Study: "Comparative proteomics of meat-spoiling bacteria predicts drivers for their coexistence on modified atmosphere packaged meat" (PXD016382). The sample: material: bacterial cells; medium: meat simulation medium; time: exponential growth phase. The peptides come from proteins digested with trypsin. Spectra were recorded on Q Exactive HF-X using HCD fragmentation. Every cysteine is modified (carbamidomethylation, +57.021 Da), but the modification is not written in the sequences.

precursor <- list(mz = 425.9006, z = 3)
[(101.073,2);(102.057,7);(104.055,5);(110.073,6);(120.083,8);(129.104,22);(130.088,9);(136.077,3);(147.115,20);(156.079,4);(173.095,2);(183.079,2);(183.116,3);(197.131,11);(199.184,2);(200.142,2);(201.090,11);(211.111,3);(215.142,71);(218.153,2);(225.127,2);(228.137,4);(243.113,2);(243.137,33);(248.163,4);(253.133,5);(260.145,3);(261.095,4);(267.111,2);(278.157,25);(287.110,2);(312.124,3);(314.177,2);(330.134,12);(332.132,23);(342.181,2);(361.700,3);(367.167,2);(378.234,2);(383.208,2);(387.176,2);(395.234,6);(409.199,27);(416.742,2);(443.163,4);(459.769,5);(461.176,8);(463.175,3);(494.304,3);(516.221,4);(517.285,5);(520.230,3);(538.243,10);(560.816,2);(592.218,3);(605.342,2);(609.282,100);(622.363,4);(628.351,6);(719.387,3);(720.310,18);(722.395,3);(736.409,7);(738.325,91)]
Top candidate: ELDYRPNVAAK - confident
Elemental formula: C56H90N16O18; Explained intensity: 28%; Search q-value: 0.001; Stretches of unproven order: E1-L2, R5-A9
Peak assignments:
147.115,y1
218.153,y2
378.234,y7^2
459.769,y8^2
517.285,y9^2
243.137,b2
129.104,y1-H2O
130.088,y1-NH3
200.142,y2-H2O
225.127,b2-H2O
102.057,a1
215.142,a2
136.077,immonium Y